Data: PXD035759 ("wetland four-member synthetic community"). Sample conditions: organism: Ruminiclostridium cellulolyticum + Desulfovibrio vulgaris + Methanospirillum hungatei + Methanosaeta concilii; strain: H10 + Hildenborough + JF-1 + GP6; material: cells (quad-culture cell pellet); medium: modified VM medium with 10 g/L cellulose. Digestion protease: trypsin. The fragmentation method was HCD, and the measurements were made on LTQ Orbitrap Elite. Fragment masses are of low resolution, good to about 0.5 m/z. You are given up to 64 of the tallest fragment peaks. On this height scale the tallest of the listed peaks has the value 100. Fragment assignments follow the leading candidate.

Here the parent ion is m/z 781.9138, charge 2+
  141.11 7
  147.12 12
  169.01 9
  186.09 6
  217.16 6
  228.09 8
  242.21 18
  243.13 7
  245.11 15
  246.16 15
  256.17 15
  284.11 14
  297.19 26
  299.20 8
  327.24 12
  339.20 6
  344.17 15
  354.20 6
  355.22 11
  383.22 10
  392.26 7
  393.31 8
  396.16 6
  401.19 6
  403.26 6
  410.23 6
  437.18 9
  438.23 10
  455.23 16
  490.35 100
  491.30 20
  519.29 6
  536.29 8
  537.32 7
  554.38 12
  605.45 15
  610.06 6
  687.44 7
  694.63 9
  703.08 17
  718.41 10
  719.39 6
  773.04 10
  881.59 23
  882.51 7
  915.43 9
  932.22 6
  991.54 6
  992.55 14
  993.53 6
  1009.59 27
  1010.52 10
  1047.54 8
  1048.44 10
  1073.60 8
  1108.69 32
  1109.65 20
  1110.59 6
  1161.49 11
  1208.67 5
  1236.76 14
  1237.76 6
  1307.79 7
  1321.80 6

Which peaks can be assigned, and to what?
y1 = 147.12, y2 = 246.16, y3 = 393.31, y4 = 490.35, y5 = 605.45, y6 = 718.41, y7 = 881.59, y8 = 1009.59, y9 = 1108.69, y10 = 1236.76, y11 = 1307.79, y12++ = 703.08, b3 = 256.17, b4 = 327.24, b5 = 455.23, b6 = 554.38, b10 = 1073.60, y8-H2O = 991.54, y8-NH3 = 992.55, y10-H2O++ = 610.06, b2-H2O = 141.11, b5-H2O = 437.18, b5-NH3 = 438.23, b6-H2O = 536.29, a4 = 299.20, a3 or y2-H2O = 228.09, parent-H2O++ = 773.04, y4 M+1 = 491.30, y6 M+1 = 719.39, y7 M+1 = 882.51, y8-NH3 M+1 = 993.53, y8 M+1 = 1010.52, y9 M+1 = 1109.65, y10 M+1 = 1237.76

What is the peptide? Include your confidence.
TGPAQVQYLDPFVK
Estimated probability: 99%

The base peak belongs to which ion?
mz=490.35; ion=y4; description=the last 4 residues (PFVK), charge 1+

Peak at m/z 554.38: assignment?
The ion observed at m/z 554.38 is b6. It represents the first 6 residues (TGPAQV), charge 1+.